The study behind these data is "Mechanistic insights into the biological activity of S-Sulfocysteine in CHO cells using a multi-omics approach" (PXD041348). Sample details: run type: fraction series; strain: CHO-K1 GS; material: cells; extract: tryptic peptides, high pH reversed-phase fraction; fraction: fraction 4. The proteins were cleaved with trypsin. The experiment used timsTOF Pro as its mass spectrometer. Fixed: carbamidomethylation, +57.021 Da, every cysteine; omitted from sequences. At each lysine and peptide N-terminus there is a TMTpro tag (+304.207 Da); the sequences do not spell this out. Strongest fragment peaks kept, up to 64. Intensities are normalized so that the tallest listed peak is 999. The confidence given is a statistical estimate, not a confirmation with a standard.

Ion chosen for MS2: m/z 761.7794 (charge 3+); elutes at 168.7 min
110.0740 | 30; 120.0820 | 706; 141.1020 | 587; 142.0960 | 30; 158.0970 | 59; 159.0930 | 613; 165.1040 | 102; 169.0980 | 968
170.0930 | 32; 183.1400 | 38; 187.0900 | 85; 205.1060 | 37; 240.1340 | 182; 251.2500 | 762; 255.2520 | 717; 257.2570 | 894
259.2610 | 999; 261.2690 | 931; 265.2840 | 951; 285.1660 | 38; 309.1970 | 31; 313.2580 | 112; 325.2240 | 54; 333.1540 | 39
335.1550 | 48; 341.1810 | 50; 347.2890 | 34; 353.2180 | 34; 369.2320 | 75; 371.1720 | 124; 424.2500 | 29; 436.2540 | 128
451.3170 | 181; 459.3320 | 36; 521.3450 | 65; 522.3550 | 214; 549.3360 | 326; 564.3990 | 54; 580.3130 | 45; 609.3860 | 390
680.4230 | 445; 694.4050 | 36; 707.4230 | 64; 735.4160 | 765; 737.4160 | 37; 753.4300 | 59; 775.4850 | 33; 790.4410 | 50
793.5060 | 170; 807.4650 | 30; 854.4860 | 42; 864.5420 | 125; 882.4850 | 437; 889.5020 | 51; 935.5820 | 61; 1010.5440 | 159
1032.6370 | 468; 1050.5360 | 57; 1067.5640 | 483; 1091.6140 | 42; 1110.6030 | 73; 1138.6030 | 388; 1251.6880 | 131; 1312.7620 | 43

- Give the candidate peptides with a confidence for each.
  MLWFQGAIPAAIASAK
Chance of being right: 0.99

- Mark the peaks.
  * 451.3170 = y1
* 522.3550 = y2
* 609.3860 = y3
* 680.4230 = y4
* 793.5060 = y5
* 864.5420 = y6
* 935.5820 = y7
* 1032.6370 = y8
* 436.2540 = b1
* 549.3360 = b2
* 735.4160 = b3
* 882.4850 = b4
* 1010.5440 = b5
* 1067.5640 = b6
* 1138.6030 = b7
* 1251.6880 = b8
* 1050.5360 = b6-17
* 521.3450 = a2
* 707.4230 = a3
* 854.4860 = a4
* 1110.6030 = a7
* 141.1020 = internal PA-28
* 169.0980 = internal PA
* 240.1340 = internal PAA
* 333.1540 = internal FQG
* 353.2180 = internal AIPA
* 120.0820 = imm. F
* 159.0930 = imm. W

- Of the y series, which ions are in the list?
  y1, y2, y3, y4, y5, y6, y7 and y8.

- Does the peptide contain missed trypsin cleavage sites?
  Zero.

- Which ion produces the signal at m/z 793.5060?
  Peak at m/z 793.5060, assigned y5: the last 5 residues (IASAK), charge 1+.

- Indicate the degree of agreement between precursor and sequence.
  The m/z calculates to 761.7775, so the error is +2.5 ppm.